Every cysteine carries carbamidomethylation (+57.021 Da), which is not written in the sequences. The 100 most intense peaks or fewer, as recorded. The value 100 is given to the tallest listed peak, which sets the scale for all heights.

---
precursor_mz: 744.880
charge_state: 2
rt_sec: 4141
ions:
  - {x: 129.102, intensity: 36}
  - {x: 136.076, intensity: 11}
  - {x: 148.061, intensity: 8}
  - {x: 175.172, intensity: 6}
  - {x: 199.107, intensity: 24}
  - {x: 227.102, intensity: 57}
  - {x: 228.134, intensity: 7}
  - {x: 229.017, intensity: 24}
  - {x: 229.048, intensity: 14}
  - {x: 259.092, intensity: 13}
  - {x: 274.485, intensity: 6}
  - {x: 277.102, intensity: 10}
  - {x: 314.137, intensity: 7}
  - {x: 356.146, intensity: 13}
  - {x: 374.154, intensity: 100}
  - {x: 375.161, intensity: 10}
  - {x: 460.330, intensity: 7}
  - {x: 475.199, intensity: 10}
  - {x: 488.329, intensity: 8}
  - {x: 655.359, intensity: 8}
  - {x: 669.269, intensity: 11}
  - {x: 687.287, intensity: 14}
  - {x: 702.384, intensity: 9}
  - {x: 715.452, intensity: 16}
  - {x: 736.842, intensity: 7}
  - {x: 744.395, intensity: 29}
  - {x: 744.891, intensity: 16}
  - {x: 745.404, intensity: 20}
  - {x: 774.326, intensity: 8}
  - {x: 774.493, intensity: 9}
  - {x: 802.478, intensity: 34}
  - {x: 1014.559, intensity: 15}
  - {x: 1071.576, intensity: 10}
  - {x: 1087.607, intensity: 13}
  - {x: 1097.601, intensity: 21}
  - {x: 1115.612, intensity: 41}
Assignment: KIFVGGLSPDTPEE (confidence 99%)
Cleavages seen: 7 of 13
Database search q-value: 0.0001
Order taken from the database: K1-V4, G5-L7, P9-D10
Fragment matches: {"148.061": "y1+", "277.102": "y2+", "374.154": "y3+", "475.199": "y4+", "687.287": "y6+", "774.326": "y7+", "488.329": "b4+", "715.452": "b7+", "802.478": "b8+", "1014.559": "b10+", "1115.612": "b11+", "259.092": "y2-H2O+", "356.146": "y3-H2O+", "669.269": "y6-H2O+", "1097.601": "b11-H2O+", "460.330": "a4+", "774.493": "a8+", "199.107": "TP internal", "227.102": "PE internal", "228.134": "GGL internal", "314.137": "PDT internal", "375.161": "y3+ isotope"}

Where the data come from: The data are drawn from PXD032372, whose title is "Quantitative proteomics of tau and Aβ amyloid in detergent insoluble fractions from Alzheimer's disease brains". Biological source: Homo sapiens. Conditions of this sample: material: frontal cortex; clinical group: Alzheimer's disease. The sample was digested using Lys-N. Instrument used: Orbitrap Eclipse. Fragmentation used: HCD.